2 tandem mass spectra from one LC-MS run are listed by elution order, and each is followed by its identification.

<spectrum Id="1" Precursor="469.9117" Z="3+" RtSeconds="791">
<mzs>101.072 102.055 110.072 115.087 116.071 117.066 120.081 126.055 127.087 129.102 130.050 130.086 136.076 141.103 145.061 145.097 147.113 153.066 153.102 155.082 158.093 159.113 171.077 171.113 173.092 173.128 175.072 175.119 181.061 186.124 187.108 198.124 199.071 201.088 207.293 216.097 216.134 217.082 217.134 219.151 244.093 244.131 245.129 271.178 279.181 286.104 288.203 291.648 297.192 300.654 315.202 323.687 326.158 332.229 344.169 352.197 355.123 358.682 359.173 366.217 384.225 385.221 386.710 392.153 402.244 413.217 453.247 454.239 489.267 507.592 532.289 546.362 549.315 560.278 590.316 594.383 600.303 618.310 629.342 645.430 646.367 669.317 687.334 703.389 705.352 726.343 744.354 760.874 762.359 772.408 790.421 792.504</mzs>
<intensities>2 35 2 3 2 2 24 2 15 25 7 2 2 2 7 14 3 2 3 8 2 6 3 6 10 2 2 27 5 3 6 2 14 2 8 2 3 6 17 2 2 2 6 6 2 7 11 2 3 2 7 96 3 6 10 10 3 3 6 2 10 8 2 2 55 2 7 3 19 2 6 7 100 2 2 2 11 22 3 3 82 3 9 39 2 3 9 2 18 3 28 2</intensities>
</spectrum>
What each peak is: y1 +R at 175.119; y2 +L at 288.203; y3 +N at 402.244; y4 +F at 549.315; y5 +P at 646.367; y5++ at 323.687; y6 +G at 703.389; y6++ at 352.197; y7 +S at 790.421; b2 +KS at 216.134; b3 +V at 315.202; b5 +SS at 489.267; b6 +E at 618.310; b8 +SG at 762.359; y1-NH3 at 158.093; y2-NH3 at 271.178; y3-NH3 at 385.221; y4-NH3 at 532.289; y5-NH3 at 629.342; y7-H2O at 772.408; y7-H2O++ at 386.710; b2-H2O at 198.124; b3-H2O at 297.192; b4-H2O at 384.225; b6-H2O at 600.303; b6-H2O++ at 300.654; b7-H2O at 687.334; b7-H2O++ at 344.169; b8-H2O at 744.354; a6 at 590.316; SG-CO internal at 117.066; GP-CO internal at 127.087; SG internal at 145.061; GP internal at 155.082; SV-CO internal at 159.113; SS internal at 175.072; SV internal at 187.108; SE-H2O internal at 199.071; SE internal at 217.082; PF-CO internal at 217.134; PF internal at 245.129; PFN internal at 359.173; imm(E) at 102.055; imm(F) at 120.081
Candidates: {"KSVSSESGPFNLR": "99%"}
Formula: C60H98N18O21; Calculated mass: 1406.7154 Da; Share of listed intensity explained: 80%; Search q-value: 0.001; Order taken from the database: K1-S2

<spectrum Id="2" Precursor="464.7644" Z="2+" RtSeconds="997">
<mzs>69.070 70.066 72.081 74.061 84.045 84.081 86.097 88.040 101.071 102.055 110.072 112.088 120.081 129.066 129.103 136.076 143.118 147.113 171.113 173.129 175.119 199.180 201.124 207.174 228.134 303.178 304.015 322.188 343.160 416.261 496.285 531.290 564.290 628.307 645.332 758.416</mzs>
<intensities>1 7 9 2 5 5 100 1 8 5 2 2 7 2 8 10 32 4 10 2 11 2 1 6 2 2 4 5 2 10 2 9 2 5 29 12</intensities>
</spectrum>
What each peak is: y1 +R at 175.119; y3 +QL at 416.261; y4 +D at 531.290; y5 +N at 645.332; y6 +I at 758.416; b2 +IG at 171.113; y5-NH3 at 628.307; a2 at 143.118; IN internal at 228.134; IND internal at 343.160; imm(Q-NH3) at 84.045; imm(L/I) at 86.097; imm(D) at 88.040; imm(Q) at 101.071; imm(R-NH3) at 112.088
Candidates: {"IGINDQLR": "85%"}
Formula: C39H69N13O13; Calculated mass: 927.5138 Da; Share of listed intensity explained: 73%; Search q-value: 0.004; Order taken from the database: I1-G2, Q6-L7

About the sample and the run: Digestion was done with trypsin. Acquired on Q Exactive HF with HCD.